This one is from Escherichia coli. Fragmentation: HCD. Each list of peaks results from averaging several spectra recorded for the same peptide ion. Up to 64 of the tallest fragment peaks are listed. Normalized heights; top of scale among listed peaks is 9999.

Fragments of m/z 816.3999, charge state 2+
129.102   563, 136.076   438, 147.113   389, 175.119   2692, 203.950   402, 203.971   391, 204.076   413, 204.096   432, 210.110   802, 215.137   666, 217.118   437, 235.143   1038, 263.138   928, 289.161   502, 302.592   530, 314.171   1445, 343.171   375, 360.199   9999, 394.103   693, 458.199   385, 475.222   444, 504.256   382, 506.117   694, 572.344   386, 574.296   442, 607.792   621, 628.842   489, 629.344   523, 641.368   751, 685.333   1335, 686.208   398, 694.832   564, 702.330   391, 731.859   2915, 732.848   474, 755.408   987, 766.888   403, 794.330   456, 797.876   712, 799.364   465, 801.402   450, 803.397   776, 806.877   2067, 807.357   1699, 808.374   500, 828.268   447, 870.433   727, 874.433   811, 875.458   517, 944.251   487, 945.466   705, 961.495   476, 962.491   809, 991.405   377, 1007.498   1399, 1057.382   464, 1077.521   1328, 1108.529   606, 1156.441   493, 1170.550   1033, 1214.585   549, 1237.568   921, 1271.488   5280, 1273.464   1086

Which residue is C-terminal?
Arginine, i.e. R.

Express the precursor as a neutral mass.
1630.785 Da = 2 × (m/z − 1.00728).

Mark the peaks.
175.119,y1
1007.498,y8
685.333,y11^2
235.143,a2
1170.550,y9
755.408,y6
263.138,b2
641.368,y5
870.433,y7
136.076,Y immonium
504.256,y8^2
991.405,b8

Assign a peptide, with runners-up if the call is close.
YVAQYHDNPQQLR (very strong)

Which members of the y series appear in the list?
y1, y5, y6, y7, y8, y9 and y11.

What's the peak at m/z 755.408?
The identity of the m/z 755.408 peak is y6: the last 6 residues (NPQQLR), charge 1+.

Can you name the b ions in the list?
b2 and b8.